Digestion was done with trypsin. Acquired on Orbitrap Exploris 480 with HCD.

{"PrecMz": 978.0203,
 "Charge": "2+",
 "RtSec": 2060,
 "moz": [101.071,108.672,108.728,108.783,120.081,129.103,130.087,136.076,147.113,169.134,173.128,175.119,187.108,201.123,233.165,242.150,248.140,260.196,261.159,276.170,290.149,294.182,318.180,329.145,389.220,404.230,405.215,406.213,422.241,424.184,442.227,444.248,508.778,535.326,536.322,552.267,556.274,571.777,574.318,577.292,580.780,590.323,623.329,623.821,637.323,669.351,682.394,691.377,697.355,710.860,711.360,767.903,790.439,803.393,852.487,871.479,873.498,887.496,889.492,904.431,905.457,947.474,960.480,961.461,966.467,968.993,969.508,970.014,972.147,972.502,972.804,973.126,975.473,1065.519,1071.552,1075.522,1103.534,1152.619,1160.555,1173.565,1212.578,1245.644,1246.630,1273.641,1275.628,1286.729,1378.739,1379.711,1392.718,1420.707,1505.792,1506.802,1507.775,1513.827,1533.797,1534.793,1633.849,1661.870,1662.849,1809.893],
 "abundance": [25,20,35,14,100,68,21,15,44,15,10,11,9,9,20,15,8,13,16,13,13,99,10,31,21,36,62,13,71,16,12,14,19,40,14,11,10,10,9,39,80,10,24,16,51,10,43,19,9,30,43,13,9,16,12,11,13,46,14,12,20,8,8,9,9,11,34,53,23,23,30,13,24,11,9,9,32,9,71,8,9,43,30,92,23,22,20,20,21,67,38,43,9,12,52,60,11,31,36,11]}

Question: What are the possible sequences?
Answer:
- AAFMRPETAQGIFIQFK (confidence 99%)

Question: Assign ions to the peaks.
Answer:
  101.071 imm. Q
  120.081 imm. F
  129.103 y1-H2O
  130.087 y1-NH3
  147.113 y1
  233.165 internal IF-CO
  242.150 internal IQ
  261.159 internal IF
  276.170 y2-H2O
  290.149 b3
  294.182 y2
  318.180 internal GIF
  389.220 internal FIQ
  404.230 y3-H2O
  405.215 y3-NH3
  422.241 y3
  535.326 y4
  552.267 b10++
  571.777 b11-H2O++
  577.292 b5
  580.780 b11++
  637.323 b12++
  682.394 y5
  710.860 b13++
  711.360 b13++ M+1
  803.393 b7
  904.431 b8
  947.474 a9
  969.508 precursor-NH3++
  970.014 precursor-NH3++ M+1
  975.473 b9
  1103.534 b10
  1160.555 b11
  1245.644 a12
  1273.641 b12
  1378.739 y12
  1392.718 a13
  1420.707 b13
  1505.792 a14
  1506.802 a14 M+1
  1533.797 b14
  1534.793 b14 M+1
Probably co-isolated: DVNINIGEKVSVLNAEIK [z=2] - y2 260.196, b3 329.145, b4 442.227, b5 556.274, y5 574.318, y12 1286.729